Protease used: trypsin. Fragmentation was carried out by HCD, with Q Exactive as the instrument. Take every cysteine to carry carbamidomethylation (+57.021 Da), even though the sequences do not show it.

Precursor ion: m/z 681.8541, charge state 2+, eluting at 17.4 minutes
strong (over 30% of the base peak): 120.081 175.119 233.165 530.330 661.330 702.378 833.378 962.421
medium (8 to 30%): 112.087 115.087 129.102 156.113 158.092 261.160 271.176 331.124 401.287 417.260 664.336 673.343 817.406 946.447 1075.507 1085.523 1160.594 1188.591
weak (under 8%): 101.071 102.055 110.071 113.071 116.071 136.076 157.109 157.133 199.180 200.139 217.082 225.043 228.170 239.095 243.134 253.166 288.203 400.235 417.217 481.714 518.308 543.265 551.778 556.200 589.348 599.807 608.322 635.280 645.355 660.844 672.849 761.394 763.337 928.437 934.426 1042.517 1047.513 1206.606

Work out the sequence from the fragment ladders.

The uncharged mass of the precursor at m/z 681.8541 (2+) is 1361.694 Da.

The y-ion series, read from the C-terminus, with a start of 19.018 (water plus a proton):
y1 175.119: +156.101 = R
y2 288.203: +113.084 = L/I
y3 401.287: +113.084 = L/I
y4 530.330: +129.043 = E
y5 645.355: +115.025 = D
y6 702.378: +57.023 = G
y7 817.406: +115.028 = D
y8 946.447: +129.041 = E
From the last y ion to the whole peptide (MH+): 416.25 = an unread stretch

Stepping through the b ions from the N-terminus, beginning from a proton (1.007):
b2 261.160: +260.153 = a mass that would fit F + L/I
b3 417.260: +156.100 = R
b5 661.330: +244.070 = a mass that would fit D + E, or M(+15.99) + P
b7 833.378: +172.048 = a mass that would fit D + G
b8 962.421: +129.043 = E
b9 1075.507: +113.086 = L/I
b10 1188.591: +113.084 = L/I
Remainder from the last b ion to MH+ minus water: 156.10 = R

Together the steps give <gap 260.153>REDGDELLR, with each open stretch written as its mass. L is written for L/I.

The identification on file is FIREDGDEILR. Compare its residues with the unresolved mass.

The gap of 260.153 is FI, calculated 260.152.
Its calculated mass is 1361.694 Da, and the precursor gives 1361.694.

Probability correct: 99%
Matched peaks: 175.119 (y1); 288.203 (y2); 401.287 (y3); 530.330 (y4); 645.355 (y5); 702.378 (y6); 817.406 (y7); 946.447 (y8); 551.778 (y9^2); 608.322 (y10^2); 261.160 (b2); 417.260 (b3); 661.330 (b5); 833.378 (b7); 962.421 (b8); 481.714 (b8^2); 1075.507 (b9); 1188.591 (b10); 157.109 (y1-H2O); 158.092 (y1-NH3); 271.176 (y2-NH3); 928.437 (y8-H2O); 1085.523 (y9-NH3); 543.265 (y9-NH3^2); 599.807 (y10-NH3^2); 400.235 (b3-NH3); 233.165 (a2); 934.426 (a8); 1047.513 (a9); 1160.594 (a10); 672.849 (prec-H2O^2); 673.343 (prec-NH3^2); 243.134 (internal-EI); 102.055 (imm E); 112.087 (imm R-NH3); 120.081 (imm F)